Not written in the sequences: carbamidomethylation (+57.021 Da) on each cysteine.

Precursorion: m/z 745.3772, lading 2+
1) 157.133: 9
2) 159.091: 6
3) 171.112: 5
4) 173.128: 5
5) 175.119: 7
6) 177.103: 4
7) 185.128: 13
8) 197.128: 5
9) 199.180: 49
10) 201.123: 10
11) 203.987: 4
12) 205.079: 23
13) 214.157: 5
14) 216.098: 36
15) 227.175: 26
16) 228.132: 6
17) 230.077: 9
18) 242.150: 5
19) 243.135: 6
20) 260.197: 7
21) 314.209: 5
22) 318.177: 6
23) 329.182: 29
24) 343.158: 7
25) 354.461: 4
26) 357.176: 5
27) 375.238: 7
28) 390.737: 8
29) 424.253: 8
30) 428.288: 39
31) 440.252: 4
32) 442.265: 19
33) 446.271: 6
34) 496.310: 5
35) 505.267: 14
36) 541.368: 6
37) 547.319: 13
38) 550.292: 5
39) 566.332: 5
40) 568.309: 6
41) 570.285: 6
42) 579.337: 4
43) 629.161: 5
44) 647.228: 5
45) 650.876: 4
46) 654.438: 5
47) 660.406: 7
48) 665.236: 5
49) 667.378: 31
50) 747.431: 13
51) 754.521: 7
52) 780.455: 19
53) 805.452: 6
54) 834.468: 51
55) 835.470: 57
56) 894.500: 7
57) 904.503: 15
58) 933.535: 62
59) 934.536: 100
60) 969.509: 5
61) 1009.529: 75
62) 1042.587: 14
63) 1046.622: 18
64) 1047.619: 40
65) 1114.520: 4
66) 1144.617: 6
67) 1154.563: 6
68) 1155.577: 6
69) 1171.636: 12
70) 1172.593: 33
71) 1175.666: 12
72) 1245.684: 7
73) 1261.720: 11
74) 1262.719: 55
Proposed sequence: TPAGLQVLNDYLAD
Conf.: confident, 99%
Competing matches: none in contention
Calculated mass: 1488.7460 Da
Matched intensity: 19%
Fragment annotation: a(2) (171.112); y(2) (205.079); a(3) (242.150); b(5) (440.252); b(6)-H2O (550.292); b(6) (568.309); b(7) (667.378); b(8) (780.455); b(9) (894.500); b(10) (1009.529); b(11)-NH3 (1155.577); b(11) (1172.593)

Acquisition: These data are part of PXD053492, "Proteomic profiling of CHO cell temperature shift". Origin (species): Cricetulus griseus. Recorded for this sample: strain: CHO-K1 (monoclonal antibody producing); material: cells; medium: SFM-II; treatment: temperature shift to 31 °C. The peptides result from digestion with trypsin. The instrument in this experiment was Orbitrap Eclipse; ions were fragmented by HCD.